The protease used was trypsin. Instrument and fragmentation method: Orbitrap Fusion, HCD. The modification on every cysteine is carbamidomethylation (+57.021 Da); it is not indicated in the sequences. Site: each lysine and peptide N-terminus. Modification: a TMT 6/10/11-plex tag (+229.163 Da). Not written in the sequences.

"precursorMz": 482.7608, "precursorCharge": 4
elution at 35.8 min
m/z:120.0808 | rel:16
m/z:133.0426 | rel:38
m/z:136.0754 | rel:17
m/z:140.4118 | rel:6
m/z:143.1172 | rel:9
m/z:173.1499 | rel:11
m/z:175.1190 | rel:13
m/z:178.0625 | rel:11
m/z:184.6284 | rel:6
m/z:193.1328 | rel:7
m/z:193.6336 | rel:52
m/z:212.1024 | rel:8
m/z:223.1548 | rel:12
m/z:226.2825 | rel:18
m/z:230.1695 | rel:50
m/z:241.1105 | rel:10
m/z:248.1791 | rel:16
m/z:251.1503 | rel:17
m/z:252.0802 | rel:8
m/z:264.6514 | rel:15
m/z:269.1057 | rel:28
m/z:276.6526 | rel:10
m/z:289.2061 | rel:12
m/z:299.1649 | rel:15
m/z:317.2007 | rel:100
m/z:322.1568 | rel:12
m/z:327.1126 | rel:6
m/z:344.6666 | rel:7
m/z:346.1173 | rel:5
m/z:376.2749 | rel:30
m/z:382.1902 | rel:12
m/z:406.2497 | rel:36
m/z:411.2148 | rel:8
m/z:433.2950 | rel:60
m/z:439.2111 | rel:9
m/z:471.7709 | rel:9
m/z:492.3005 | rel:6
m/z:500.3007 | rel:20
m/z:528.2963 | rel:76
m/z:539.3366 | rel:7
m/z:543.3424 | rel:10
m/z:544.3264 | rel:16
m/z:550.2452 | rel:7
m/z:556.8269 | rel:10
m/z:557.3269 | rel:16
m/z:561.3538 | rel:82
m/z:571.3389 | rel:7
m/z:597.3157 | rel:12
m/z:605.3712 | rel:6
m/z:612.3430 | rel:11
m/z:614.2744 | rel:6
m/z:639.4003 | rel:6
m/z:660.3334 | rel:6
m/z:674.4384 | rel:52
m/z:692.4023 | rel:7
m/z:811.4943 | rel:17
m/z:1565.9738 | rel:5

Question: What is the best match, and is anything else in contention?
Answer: SPNCQGLMHLQGK (confidence 0.99)

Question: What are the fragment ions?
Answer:
* 376.2749 = y1
* 433.2950 = y2
* 561.3538 = y3
* 674.4384 = y4
* 811.4943 = y5
* 406.2497 = y5++
* 471.7709 = y6++
* 556.8269 = y8++
* 317.2007 = b1
* 528.2963 = b3
* 543.3424 = y3-H2O
* 544.3264 = y3-NH3
* 612.3430 = y9-NH3++
* 289.2061 = a1
* 500.3007 = a3
* 212.1024 = int. PN
* 223.1548 = int. HL-CO
* 241.1105 = int. MH-CO
* 251.1503 = int. HL
* 269.1057 = int. MH
* 346.1173 = int. CQG
* 382.1902 = int. LMH
* 439.2111 = int. GLMH
* 133.0426 = Imm-C(cam)
* 230.1695 = whole tag

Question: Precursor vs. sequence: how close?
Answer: -1.7 ppm, based on a calculated m/z of 482.7616.

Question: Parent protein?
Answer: WD repeat-containing protein 82 (WDR82, Q6UXN9), residues 138 to 150.

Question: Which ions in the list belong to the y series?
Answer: y1, y2, y3, y4, y5, y6 and y8.

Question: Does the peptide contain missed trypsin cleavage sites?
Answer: Missed cleavages: none.